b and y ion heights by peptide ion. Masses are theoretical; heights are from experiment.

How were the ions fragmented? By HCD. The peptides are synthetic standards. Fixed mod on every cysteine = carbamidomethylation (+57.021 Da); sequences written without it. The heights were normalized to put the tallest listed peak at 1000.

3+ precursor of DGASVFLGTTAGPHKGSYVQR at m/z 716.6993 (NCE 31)
173.06 / 214 (b2)
175.12 / 103 (y1)
244.09 / 238 (b3)
303.18 / 27 (y2)
331.12 / 140 (b4)
430.19 / 48 (b5)
536.29 / 55 (y9^2)
564.80 / 100 (y10^2)
565.31 / 66 (y4)
577.26 / 38 (b6)
600.32 / 87 (y11^2)
650.84 / 87 (y12^2)
690.35 / 55 (b7)
701.37 / 153 (y13^2)
709.36 / 184 (y6)
729.88 / 883 (y14^2)
786.42 / 526 (y15^2)
837.46 / 82 (y7)
859.95 / 1000 (y16^2)
909.49 / 209 (y17^2)
953.00 / 229 (y18^2)
974.52 / 31 (y8)
988.52 / 35 (y19^2)
1020.50 / 35 (b11)
1071.57 / 75 (y9)
1128.59 / 102 (y10)
1199.63 / 53 (y11)

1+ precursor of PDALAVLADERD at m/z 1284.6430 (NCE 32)
213.09 / 20 (b2)
284.12 / 152 (b3)
290.15 / 182 (y2)
397.21 / 120 (b4)
419.19 / 1000 (y3)
468.25 / 282 (b5)
534.22 / 65 (y4)
567.31 / 168 (b6)
605.25 / 62 (y5)
680.40 / 72 (b7)
718.34 / 32 (y6)
817.41 / 37 (y7)
866.46 / 31 (b9)
1072.56 / 907 (y10)
1151.61 / 119 (b11)

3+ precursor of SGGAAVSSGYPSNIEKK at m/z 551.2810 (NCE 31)
145.06 / 296 (b2)
147.11 / 288 (y1)
202.08 / 573 (b3)
273.12 / 221 (b4)
275.21 / 155 (y2)
344.16 / 245 (b5)
404.25 / 88 (y3)
408.23 / 349 (y7^2)
443.22 / 124 (b6)
489.77 / 52 (y8^2)
530.26 / 142 (b7)
561.79 / 156 (y10^2)
605.31 / 670 (y11^2)
617.29 / 86 (b8)
654.84 / 548 (y12^2)
674.31 / 84 (b9)
690.36 / 512 (y13^2)
718.41 / 78 (y6)
754.39 / 227 (y15^2)
782.90 / 102 (y16^2)
815.46 / 1000 (y7)
1035.55 / 131 (y9)
1122.58 / 110 (y10)
1209.61 / 168 (y11)

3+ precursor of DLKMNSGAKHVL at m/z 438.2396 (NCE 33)
132.10 / 716 (y1)
229.12 / 192 (b2)
231.17 / 381 (y2)
248.67 / 22 (y4^2)
284.18 / 47 (y5^2)
301.65 / 20 (b5^2)
312.70 / 79 (y6^2)
345.17 / 34 (b6^2)
356.21 / 113 (y7^2)
357.21 / 117 (b3)
368.23 / 340 (y3)
413.23 / 106 (y8^2)
478.75 / 416 (y9^2)
488.25 / 271 (b4)
496.32 / 128 (y4)
541.77 / 331 (b10^2)
542.80 / 1000 (y10^2)
567.36 / 76 (y5)
591.31 / 152 (b11^2)
599.34 / 68 (y11^2)
602.30 / 135 (b5)
624.38 / 153 (y6)
689.33 / 16 (b6)
711.41 / 138 (y7)
746.35 / 24 (b7)
817.39 / 32 (b8)
945.48 / 111 (b9)
956.50 / 69 (y9)

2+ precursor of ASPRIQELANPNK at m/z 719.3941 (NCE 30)
147.11 / 173 (y1)
261.16 / 78 (y2)
358.21 / 665 (y3)
472.25 / 125 (y4)
589.32 / 65 (b11^2)
640.36 / 125 (y11^2)
653.37 / 69 (b6)
782.42 / 123 (b7)
895.50 / 160 (b8)
966.54 / 300 (b9)
1080.58 / 1000 (b10)
1291.68 / 112 (b12)

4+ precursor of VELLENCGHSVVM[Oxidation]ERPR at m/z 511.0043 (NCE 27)
175.12 / 15 (y1)
214.64 / 12 (y3^2)
229.12 / 495 (b2)
342.20 / 100 (b3)
448.55 / 19 (y11^3)
486.56 / 129 (y12^3)
495.26 / 57 (y8^2)
529.58 / 306 (y13^3)
563.79 / 42 (y9^2)
567.27 / 570 (y14^3)
592.30 / 113 (y10^2)
604.97 / 1000 (y15^3)
647.98 / 159 (y16^3)
672.32 / 89 (y11^2)
729.34 / 256 (y12^2)
793.86 / 289 (y13^2)
850.40 / 112 (y14^2)